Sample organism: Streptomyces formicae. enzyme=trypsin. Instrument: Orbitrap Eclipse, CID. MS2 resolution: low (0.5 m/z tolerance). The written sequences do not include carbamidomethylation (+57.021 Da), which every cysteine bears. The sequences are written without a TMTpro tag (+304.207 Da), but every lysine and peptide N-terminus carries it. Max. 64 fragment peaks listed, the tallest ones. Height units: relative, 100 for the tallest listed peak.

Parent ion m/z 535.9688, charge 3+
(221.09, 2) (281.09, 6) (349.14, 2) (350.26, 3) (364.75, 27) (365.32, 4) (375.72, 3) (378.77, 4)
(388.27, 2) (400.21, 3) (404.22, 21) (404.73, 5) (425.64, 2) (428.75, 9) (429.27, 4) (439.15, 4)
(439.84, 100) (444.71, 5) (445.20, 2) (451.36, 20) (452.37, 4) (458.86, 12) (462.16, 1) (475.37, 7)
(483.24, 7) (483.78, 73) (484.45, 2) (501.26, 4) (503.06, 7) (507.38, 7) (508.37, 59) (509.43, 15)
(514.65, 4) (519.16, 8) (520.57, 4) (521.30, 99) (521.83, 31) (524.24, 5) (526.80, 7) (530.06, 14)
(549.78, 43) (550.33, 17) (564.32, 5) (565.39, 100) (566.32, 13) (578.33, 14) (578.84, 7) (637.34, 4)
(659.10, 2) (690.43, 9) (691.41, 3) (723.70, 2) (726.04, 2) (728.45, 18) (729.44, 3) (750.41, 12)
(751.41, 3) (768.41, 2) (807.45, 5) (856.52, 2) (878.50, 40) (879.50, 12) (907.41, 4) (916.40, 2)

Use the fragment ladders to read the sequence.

The precursor ion at m/z 535.9688 carries charge 3+, so its neutral mass is 1604.885 Da.

The y series is read from the C-terminus and starts from water plus a proton (19.018):
y1 451.36: +432.34 = K(+304.21)
y2 508.37: +57.01 = G
y3 565.39: +57.02 = G
y4 728.45: +163.06 = Y
y ion 856.52: +128.07 = a gap that may be Q, or A + G (this step gives no order)
Mass difference, last y ion to MH+: 749.37 = a gap, left open

b series, read from the N-terminus, beginning at a proton (1.007):
b ion 637.34: +636.33 = a gap, left open
b ion 750.41: +113.07 = L/I
b ion 807.45: +57.04 = G
b ion 878.50: +71.05 = A

These steps get as far as <636.33>LGAYGGK, leaving the gaps open. Mass does not tell L from I, so L stands for either.

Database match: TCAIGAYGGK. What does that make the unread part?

(+304.21)-TC(+57.02)A weighs 636.323, for the gap of 636.33.
Its calculated mass is 1604.884 Da, and the precursor gives 1604.885.

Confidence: 0.99
Ion assignments: y1 +K 451.36 | y2 +G 508.37 | y3 +G 565.39 | y4 +Y 728.45 | y4^2 364.75 | y5^2 +A 400.21 | y6 +G 856.52 | y6^2 428.75 | b3 +TCA 637.34 | b4 +I 750.41 | b5 +G 807.45 | b5^2 404.22 | b6 +A 878.50 | b6^2 439.84 | b8^2 +YG 549.78 | b9^2 +G 578.33 | b7^2 or y8^2 521.30 | precursor-18^3 530.06 | y1 13C 452.37 | y2 13C 509.43 | y4 13C 729.44 | b4 13C 751.41 | b6 13C 879.50